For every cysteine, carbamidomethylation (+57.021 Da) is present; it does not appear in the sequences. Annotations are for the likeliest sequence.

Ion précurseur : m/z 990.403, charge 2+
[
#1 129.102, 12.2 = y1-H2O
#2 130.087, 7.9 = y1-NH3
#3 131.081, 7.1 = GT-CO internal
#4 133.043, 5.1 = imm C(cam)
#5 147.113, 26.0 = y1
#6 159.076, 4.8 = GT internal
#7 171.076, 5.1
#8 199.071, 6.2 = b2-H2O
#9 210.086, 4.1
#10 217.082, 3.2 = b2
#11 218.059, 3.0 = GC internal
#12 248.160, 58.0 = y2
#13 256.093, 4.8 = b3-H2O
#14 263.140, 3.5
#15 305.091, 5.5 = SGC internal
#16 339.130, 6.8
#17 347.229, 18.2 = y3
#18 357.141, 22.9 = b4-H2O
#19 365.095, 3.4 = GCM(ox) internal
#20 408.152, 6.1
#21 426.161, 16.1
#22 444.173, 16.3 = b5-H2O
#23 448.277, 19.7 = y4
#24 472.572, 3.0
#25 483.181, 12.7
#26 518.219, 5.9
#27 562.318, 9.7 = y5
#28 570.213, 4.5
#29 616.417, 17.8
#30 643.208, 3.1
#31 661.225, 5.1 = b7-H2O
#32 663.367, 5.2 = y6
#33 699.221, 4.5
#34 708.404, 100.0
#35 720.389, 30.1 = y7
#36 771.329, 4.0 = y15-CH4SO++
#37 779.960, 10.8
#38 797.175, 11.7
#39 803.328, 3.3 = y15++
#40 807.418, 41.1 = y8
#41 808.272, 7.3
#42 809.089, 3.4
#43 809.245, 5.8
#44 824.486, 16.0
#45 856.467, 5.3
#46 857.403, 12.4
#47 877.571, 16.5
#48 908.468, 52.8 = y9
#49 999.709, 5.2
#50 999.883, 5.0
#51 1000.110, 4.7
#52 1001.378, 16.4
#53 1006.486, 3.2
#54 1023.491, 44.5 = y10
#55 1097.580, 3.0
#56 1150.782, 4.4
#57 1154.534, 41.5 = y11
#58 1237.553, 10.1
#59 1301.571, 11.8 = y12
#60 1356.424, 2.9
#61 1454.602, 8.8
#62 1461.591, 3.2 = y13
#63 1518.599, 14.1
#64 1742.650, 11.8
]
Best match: ESGTSGCM(ox)MDTSGTNTVTK
Certainty: secure
Also possible: none found
Modifications: oxidation on M8
Chemical formula: C74H126N22O35S3
Monoisotopic mass: 1978.7918 Da
Share of listed intensity explained: 56%
Bond coverage: 15 of 18
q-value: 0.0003
From protein: Variant surface glycoprotein MITAT 1.2 (P26332)
Location: 143-161
Measured neutral mass: 1978.791 Da
Order not fixed by the main ion series: E1-S2, G3-T4, S5-G6

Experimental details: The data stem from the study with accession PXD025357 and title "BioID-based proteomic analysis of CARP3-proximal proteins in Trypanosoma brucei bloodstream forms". Organism of origin: Trypanosoma brucei. Proteolysis: trypsin. The peptides were measured on Q Exactive. These are deconvoluted peaks, so an ion of higher charge, the precursor included, can appear at its 1+ m/z.